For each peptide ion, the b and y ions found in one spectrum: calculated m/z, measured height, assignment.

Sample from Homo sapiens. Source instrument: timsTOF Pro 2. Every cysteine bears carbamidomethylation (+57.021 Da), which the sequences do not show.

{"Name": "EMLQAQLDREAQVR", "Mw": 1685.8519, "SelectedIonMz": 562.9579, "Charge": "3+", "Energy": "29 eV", "mz": [261.090, 379.717, 402.246, 437.230, 473.283, 493.773, 502.233, 557.802, 573.270, 593.320, 602.326, 657.350, 707.343, 713.892, 758.427, 779.412], "intensity": [156, 224, 257, 189, 216, 424, 156, 145, 156, 999, 134, 473, 131, 610, 60, 216], "assignment": ["b2", "y6^2+", "y3", "y7^2+", "y4", "y8^2+", "b4", "y9^2+", "b5", "y10^2+", "y5", "y11^2+", "b12^2+", "y12^2+", "y6", "y13^2+"]}

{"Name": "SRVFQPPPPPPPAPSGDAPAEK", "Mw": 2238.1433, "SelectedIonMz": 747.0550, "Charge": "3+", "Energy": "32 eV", "mz": [309.672, 358.198, 406.724, 436.211, 444.245, 455.251, 490.277, 503.777, 515.282, 552.303, 568.783, 600.830, 617.309, 618.336, 649.356, 665.836, 684.875, 687.331, 714.362, 715.389, 762.888, 774.363, 811.415, 812.441, 871.416, 909.494, 942.453, 1006.547, 1039.505, 1103.600, 1136.558, 1200.652, 1233.611, 1330.664, 1368.742, 1524.769], "intensity": [227, 759, 999, 429, 291, 960, 587, 682, 176, 291, 437, 274, 510, 712, 583, 536, 334, 249, 352, 377, 364, 214, 287, 47, 382, 257, 489, 236, 197, 167, 403, 94, 339, 270, 43, 39], "assignment": ["b5^2+", "b6^2+", "b7^2+", "y9^2+", "y4", "b8^2+", "b4", "b9^2+", "y5", "b10^2+", "y12^2+", "b11^2+", "y13^2+", "b5", "b12^2+", "y14^2+", "b13^2+", "y7", "y15^2+", "b6", "y16^2+", "y8", "y17^2+", "b7", "y9", "b8", "y10", "b9", "y11", "b10", "y12", "b11", "y13", "y14", "b13", "y16"]}

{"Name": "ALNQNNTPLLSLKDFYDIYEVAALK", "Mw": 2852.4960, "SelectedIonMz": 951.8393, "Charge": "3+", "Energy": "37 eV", "mz": [427.230, 501.340, 541.273, 630.382, 655.316, 756.363, 793.445, 835.449, 844.451, 887.967, 906.529, 974.494, 1021.556, 1031.036, 1100.101, 1112.568, 1157.122, 1278.173, 1331.688], "intensity": [727, 631, 456, 394, 719, 876, 841, 999, 622, 333, 517, 754, 342, 587, 237, 386, 596, 570, 219], "assignment": ["b4", "y5", "b5", "y6", "b6", "b7", "y7", "b15^2+", "y14^2+", "y15^2+", "y8", "b17^2+", "y9", "b18^2+", "y19^2+", "b19^2+", "y20^2+", "y22^2+", "y11"]}

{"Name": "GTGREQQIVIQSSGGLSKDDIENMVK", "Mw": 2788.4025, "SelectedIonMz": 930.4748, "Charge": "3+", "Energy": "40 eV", "mz": [379.183, 491.265, 589.790, 620.307, 629.300, 649.347, 733.391, 746.869, 757.359, 790.385, 870.443, 913.990, 969.511, 971.503, 1082.595, 1178.572, 1272.622, 1579.763], "intensity": [496, 411, 623, 390, 340, 858, 333, 397, 559, 999, 418, 205, 312, 170, 312, 156, 340, 163], "assignment": ["b7^2+", "y4", "y10^2+", "y5", "b6", "b12^2+", "y6", "y14^2+", "b7", "y15^2+", "b8", "b18^2+", "b9", "b19^2+", "b10", "y10", "b24^2+", "y15"]}

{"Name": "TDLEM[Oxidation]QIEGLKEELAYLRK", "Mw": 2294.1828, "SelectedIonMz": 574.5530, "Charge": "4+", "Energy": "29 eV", "mz": [330.166, 416.298, 446.766, 459.209, 575.335, 579.361, 606.244, 650.398, 660.388, 724.909, 734.303, 763.482, 781.451, 847.387, 892.525, 983.519, 1021.568, 1149.663, 1262.747, 1448.811], "intensity": [358, 252, 484, 252, 641, 647, 342, 999, 400, 405, 263, 231, 384, 131, 326, 337, 216, 221, 168, 95], "assignment": ["b3", "y3", "y7^2+", "b4", "y9^2+", "y4", "b5", "y5", "y11^2+", "y12^2+", "b6", "y6", "y13^2+", "b7", "y7", "y16^2+", "y8", "y9", "y10", "y12"]}

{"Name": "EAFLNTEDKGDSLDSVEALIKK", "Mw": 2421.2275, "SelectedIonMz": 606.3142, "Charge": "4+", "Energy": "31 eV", "mz": [275.208, 348.155, 388.292, 501.376, 501.795, 572.413, 575.282, 701.456, 800.524, 805.373, 809.438, 873.960, 887.556, 924.483, 981.505, 1002.583, 1038.047, 1115.667, 1220.543, 1307.575, 1374.747], "intensity": [208, 438, 326, 320, 433, 593, 513, 695, 160, 112, 390, 406, 999, 572, 267, 69, 337, 262, 235, 59, 550], "assignment": ["y2", "b3", "y3", "y4", "y9^2+", "y5", "b5", "y6", "y7", "b7", "y15^2+", "y16^2+", "y8", "y17^2+", "y18^2+", "y9", "y19^2+", "y10", "b11", "b12", "y13"]}

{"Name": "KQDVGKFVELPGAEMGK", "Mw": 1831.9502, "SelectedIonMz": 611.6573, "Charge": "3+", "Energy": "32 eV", "mz": [268.131, 328.690, 335.175, 345.168, 464.217, 471.256, 516.280, 572.822, 592.276, 656.373, 689.329, 749.899, 788.906, 802.413, 931.455, 1030.524, 1031.552, 1144.636, 1576.804], "intensity": [933, 917, 999, 768, 388, 561, 91, 710, 512, 495, 768, 677, 190, 751, 735, 264, 487, 380, 388], "assignment": ["y5^2+", "b6^2+", "y3", "y7^2+", "y4", "b4", "b9^2+", "b10^2+", "y6", "b6", "y7", "b14^2+", "y15^2+", "y8", "y9", "y10", "b9", "b10", "y15"]}

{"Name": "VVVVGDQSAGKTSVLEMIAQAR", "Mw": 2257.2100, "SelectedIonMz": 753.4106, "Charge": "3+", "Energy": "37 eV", "mz": [298.213, 397.281, 445.252, 558.336, 689.376, 781.422, 818.419, 931.475, 931.503, 981.010, 1030.544, 1030.571, 1117.603, 1141.621, 1218.651], "intensity": [498, 88, 999, 175, 167, 398, 386, 657, 155, 183, 561, 127, 84, 167, 36], "assignment": ["b3", "b4", "y4", "y5", "y6", "y15^2+", "y7", "y18^2+", "y8", "y19^2+", "y20^2+", "y9", "y10", "b12", "y11"]}